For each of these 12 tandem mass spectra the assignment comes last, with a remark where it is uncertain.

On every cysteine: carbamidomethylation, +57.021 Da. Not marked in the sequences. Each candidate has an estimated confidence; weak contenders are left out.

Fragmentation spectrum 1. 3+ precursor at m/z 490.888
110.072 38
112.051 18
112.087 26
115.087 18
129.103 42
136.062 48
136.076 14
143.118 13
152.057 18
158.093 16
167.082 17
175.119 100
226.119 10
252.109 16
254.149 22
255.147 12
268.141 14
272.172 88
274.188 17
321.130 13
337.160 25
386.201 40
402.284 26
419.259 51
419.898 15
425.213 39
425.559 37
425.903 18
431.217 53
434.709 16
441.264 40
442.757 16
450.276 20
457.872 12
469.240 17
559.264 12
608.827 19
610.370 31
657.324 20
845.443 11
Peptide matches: {"RTYS(+79.97)S(+79.97)NSIKVR": 0.15, "RTYS(+79.97)SNS(+79.97)IKVR": 0.15, "RTYSS(+79.97)NS(+79.97)IKVR": 0.15, "RTY(+79.97)SSNS(+79.97)IKVR": 0.10}
Too few site-determining ions to place the modification firmly.
Labelled peaks for the first candidate:
- y1, 175.119
- y3, 402.284
- immonium R-NH3, 112.087
- y2, 274.188
- y1-NH3, 158.093
- immonium Y, 136.076

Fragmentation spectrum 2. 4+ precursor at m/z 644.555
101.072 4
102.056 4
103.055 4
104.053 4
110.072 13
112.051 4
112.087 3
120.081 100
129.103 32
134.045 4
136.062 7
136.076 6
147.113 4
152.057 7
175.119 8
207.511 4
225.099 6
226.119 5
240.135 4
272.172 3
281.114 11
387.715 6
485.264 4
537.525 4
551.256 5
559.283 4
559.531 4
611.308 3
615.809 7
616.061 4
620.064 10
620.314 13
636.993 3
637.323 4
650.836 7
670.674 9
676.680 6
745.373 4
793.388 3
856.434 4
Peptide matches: {"KDSHT(+79.97)PTSANRPGLGSDRVEQSR": 0.30, "KDS(+79.97)HTPTSANRPGLGSDRVEQSR": 0.20, "KDSHTPTS(+79.97)ANRPGLGSDRVEQSR": 0.05}
Too few site-determining ions to place the modification firmly.
Labelled peaks for the first candidate:
- prec-H3PO4++++ M+1, 620.314
- immonium H, 110.072
- prec-H3PO4++++, 620.064
- y1, 175.119
- y12++, 650.836
- y6++, 387.715
- b5-H3PO4, 551.256
- b2-H2O, 226.119
- y16-NH3++, 856.434
- immonium Q, 101.072
- immonium E, 102.056
- immonium R-NH3, 112.087

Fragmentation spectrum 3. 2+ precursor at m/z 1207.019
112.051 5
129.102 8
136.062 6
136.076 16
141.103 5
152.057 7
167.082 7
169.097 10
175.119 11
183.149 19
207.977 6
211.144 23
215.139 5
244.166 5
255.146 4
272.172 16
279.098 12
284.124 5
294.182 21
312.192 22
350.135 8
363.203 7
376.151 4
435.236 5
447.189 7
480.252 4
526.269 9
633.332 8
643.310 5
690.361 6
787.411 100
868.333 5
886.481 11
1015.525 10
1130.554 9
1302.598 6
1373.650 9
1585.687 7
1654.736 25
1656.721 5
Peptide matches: {"YDAPLTPS(+79.97)DAGDDEVPGPTYPR": 0.70, "YDAPLT(+79.97)PSDAGDDEVPGPTYPR": 0.25}
Too few site-determining ions to place the modification firmly.
Labelled peaks for the first candidate:
- y7, 787.411
- y16-H3PO4, 1654.736
- int(PL), 211.144
- int(PLT), 312.192
- int(PLT-H2O), 294.182
- int(PL-CO), 183.149
- y2, 272.172
- immonium Y, 136.076
- b2, 279.098
- y8, 886.481
- y1, 175.119
- int(AP), 169.097
- y9, 1015.525
- y10, 1130.554
- b3, 350.135
- y5, 633.332
- b4, 447.189
- y6, 690.361
- y12, 1302.598
- y3, 435.236
- int(AP-CO), 141.103
- int(LT), 215.139
- int(DAP), 284.124
- b6-H2O, 643.310
- y2-NH3, 255.146

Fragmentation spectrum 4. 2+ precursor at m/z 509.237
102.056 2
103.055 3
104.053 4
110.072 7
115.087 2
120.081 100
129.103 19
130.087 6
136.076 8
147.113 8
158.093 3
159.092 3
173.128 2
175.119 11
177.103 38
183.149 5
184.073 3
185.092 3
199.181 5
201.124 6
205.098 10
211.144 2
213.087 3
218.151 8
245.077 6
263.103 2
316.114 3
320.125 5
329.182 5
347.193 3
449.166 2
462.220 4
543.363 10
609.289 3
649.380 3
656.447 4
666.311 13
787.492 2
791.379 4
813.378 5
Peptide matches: {"GFFGFDEAK": 0.99}
Share of listed intensity explained: 74%
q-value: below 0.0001
Labelled peaks:
- immonium F, 120.081
- a2, 177.103
- y1-H2O, 129.103
- y6, 666.311
- b2, 205.098
- y1, 147.113
- y2, 218.151
- y1-NH3, 130.087
- int(DE), 245.077
- y2-NH3, 201.124
- y7, 813.378
- y3-H2O, 329.182
- int(GFD), 320.125
- y4, 462.220
- y5, 609.289
- y3, 347.193
- int(DEA), 316.114
- int(GFDE), 449.166
- int(FD), 263.103
- immonium E, 102.056

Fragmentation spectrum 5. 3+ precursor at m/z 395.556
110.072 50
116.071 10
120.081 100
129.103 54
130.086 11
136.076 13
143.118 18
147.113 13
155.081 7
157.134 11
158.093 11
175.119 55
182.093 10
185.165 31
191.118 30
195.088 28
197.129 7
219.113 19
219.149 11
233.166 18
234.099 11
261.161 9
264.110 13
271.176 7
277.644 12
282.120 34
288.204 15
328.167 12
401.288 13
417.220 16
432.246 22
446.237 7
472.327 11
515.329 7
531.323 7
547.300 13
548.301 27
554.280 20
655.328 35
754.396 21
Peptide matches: {"VLAFVTHQNR": 0.99}
Share of listed intensity explained: 50%
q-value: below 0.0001
Labelled peaks:
- immonium F, 120.081
- y1, 175.119
- immonium H, 110.072
- y5, 655.328
- a2, 185.165
- int(AF-CO), 191.118
- y6, 754.396
- y4, 554.280
- int(AF), 219.113
- y3, 417.220
- y5++, 328.167
- y4++, 277.644
- y1-NH3, 158.093

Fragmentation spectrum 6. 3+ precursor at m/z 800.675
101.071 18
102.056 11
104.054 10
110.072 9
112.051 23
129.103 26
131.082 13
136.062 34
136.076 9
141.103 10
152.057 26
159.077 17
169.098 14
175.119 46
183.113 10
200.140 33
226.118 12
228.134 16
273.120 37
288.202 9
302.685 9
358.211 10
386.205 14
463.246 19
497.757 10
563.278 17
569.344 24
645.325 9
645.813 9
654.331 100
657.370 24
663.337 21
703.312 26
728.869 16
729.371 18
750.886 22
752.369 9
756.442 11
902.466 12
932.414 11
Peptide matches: {"KADDDDNEMSIS(+79.97)PTGSPAINSR": 0.45, "KADDDDNEMS(+79.97)ISPTGSPAINSR": 0.10}
Too few site-determining ions to place the modification firmly.
Labelled peaks for the first candidate:
- y1, 175.119
- b2, 200.140
- y6, 657.370
- y9, 902.466
- immonium E, 102.056
- b2-NH3, 183.113
- immonium M, 104.054

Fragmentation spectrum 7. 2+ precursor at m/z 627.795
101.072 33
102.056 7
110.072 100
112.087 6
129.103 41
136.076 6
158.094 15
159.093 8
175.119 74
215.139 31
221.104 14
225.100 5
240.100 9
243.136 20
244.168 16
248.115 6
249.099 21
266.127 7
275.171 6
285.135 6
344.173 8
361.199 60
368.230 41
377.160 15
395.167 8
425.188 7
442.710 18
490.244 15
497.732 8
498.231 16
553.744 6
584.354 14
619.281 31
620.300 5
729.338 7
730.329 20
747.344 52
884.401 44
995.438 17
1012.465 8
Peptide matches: {"LEQHQEEWR": 0.99}
Share of listed intensity explained: 74%
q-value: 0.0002
Labelled peaks:
- immonium H, 110.072
- y1, 175.119
- y2, 361.199
- y5, 747.344
- y6, 884.401
- immonium Q, 101.072
- y4, 619.281
- a2, 215.139
- y5-NH3, 730.329
- b2, 243.136
- y6++, 442.710
- y7-NH3, 995.438
- int(EQH-H2O), 377.160
- y1-NH3, 158.094
- y3, 490.244
- y7, 1012.465
- immonium W, 159.093
- y2-NH3, 344.173
- int(EQH), 395.167
- y7-H2O++, 497.732
- y5-H2O, 729.338
- immonium E, 102.056
- int(QH), 266.127
- immonium R-NH3, 112.087

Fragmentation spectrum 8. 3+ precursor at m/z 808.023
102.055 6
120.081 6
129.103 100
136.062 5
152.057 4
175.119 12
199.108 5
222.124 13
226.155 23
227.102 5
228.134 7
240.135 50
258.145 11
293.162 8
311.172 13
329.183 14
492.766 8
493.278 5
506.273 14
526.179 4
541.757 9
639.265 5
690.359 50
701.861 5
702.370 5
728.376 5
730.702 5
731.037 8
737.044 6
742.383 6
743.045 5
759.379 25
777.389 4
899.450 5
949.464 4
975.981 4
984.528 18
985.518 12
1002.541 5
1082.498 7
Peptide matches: {"EKATS(+79.97)DEEIEKPKS(+79.97)PSPFSR": 0.60, "EKAT(+79.97)SDEEIEKPKS(+79.97)PSPFSR": 0.30}
Too few site-determining ions to place the modification firmly.
Labelled peaks for the first candidate:
- y6, 690.359
- b2-H2O, 240.135
- y7-H3PO4, 759.379
- int(KP), 226.155
- y9-H3PO4, 984.528
- y4, 506.273
- b3, 329.183
- b3-H2O, 311.172
- y1, 175.119
- b2, 258.145
- y9++, 541.757
- y9-H3PO4++, 492.766
- y9, 1082.498
- immonium F, 120.081
- a1, 102.055

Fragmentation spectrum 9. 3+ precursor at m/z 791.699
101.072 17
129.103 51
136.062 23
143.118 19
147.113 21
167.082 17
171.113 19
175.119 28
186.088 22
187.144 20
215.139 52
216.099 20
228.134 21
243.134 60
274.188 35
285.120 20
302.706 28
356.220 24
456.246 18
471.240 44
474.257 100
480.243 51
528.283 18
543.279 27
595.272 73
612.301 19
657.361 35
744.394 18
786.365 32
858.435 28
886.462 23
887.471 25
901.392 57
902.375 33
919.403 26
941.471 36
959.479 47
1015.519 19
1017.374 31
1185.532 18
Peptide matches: {"KADQTLSNTLGGAVDSSSS(+79.97)PTEK": 0.70, "KADQTLSNTLGGAVDSS(+79.97)SSPTEK": 0.05, "KADQTLSNTLGGAVDS(+79.97)SSSPTEK": 0.05}
Too few site-determining ions to place the modification firmly.
Labelled peaks for the first candidate:
- y4, 474.257
- y1-H2O, 129.103
- b9++, 480.243
- b9, 959.479
- b9-H2O++, 471.240
- b9-H2O, 941.471
- b6, 657.361
- y9, 1017.374
- b8, 858.435
- y5-H3PO4, 543.279
- y9-H3PO4, 919.403
- int(GGA), 186.088
- int(LGG), 228.134
- y1, 147.113
- b7, 744.394
- y4-H2O, 456.246
- immonium Q, 101.072

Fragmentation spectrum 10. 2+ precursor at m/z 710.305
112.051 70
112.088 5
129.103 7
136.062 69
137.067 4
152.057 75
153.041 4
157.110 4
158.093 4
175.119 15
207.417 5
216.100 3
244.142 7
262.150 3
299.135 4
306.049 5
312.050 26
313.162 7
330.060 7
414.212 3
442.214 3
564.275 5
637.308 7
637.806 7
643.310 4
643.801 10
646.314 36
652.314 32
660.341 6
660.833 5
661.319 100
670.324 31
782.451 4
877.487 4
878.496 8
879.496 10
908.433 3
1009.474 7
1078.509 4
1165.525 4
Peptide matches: {"RSS(+79.97)TMNVSQSSR": 0.90, "RS(+79.97)STMNVSQSSR": 0.10}
Too few site-determining ions to place the modification firmly.
Share of listed intensity explained: 34%
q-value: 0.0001
Labelled peaks for the first candidate:
- prec-H3PO4++, 661.319
- y6-NH3, 646.314
- y1, 175.119
- b3-H3PO4, 313.162
- b2, 244.142
- y9, 1009.474
- immonium R-NH3, 112.088
- y5, 564.275
- y1-NH3, 158.093
- y10-H3PO4, 1078.509
- y1-H2O, 157.110
- y11-H3PO4, 1165.525
- y2, 262.150
- y8, 908.433
- b4-H3PO4, 414.212

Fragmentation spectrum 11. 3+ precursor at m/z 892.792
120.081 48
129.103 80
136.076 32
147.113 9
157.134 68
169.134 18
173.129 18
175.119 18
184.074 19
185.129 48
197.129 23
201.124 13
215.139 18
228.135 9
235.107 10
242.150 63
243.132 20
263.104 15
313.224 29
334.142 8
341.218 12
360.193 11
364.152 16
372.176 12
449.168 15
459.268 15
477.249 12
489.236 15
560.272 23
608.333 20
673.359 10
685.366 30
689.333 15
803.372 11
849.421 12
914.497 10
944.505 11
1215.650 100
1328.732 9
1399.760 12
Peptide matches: {"AIGVFDADPVYEALPGFTKPEGNLR": 0.90}
Share of listed intensity explained: 74%
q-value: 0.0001
Labelled peaks:
- y11, 1215.650
- a2, 157.134
- b3, 242.150
- b2, 185.129
- immonium F, 120.081
- immonium Y, 136.076
- y6, 685.366
- a4, 313.224
- int(PV), 197.129
- int(PVYEA), 560.272
- y11++, 608.333
- y1, 175.119
- int(PV-CO), 169.134
- int(YEA), 364.152
- int(PVYE), 489.236
- int(FD), 263.104
- y4, 459.268
- int(FDAD), 449.168
- y13, 1399.760
- b4, 341.218
- int(PVY), 360.193
- y17++, 944.505
- y8, 914.497
- int(PVYEAL), 673.359
- int(FD-CO), 235.107
- y12, 1328.732
- int(NL), 228.135
- int(FDA), 334.142

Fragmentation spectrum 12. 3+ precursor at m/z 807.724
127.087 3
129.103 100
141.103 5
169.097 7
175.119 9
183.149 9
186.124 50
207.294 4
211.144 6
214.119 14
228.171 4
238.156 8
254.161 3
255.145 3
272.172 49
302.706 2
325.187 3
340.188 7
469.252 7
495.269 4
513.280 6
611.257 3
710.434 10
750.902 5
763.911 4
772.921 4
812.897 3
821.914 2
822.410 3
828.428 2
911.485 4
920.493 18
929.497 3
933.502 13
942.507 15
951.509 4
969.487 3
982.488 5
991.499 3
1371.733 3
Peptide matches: {"NVKPIEPIPRPSS(+79.97)VTDATS(+79.97)PR": 0.50, "NVKPIEPIPRPS(+79.97)SVTDATS(+79.97)PR": 0.30, "NVKPIEPIPRPSSVT(+79.97)DATS(+79.97)PR": 0.05}
Too few site-determining ions to place the modification firmly.
Labelled peaks for the first candidate:
- a2, 186.124
- y2, 272.172
- b2, 214.119
- y1, 175.119
- int(PIE), 340.188
- y5-H3PO4, 513.280
- y18-H3PO4++, 991.499
- b3-NH3, 325.187
- y5, 611.257
- y15-H3PO4++ M+1, 822.410
- y2-H2O, 254.161
- y2-NH3, 255.145
- y15-H3PO4++, 821.914
- y8-H3PO4, 828.428

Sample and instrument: Organism(s): Neurospora crassa. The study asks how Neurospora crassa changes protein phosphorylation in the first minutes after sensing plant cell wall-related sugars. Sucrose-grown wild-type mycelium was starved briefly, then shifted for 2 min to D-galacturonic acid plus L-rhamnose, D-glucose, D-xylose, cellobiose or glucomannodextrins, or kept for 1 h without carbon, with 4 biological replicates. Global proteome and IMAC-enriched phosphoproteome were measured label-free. Enzymatic digestion was performed using trypsin. Measurements were performed with Q Exactive as the instrument.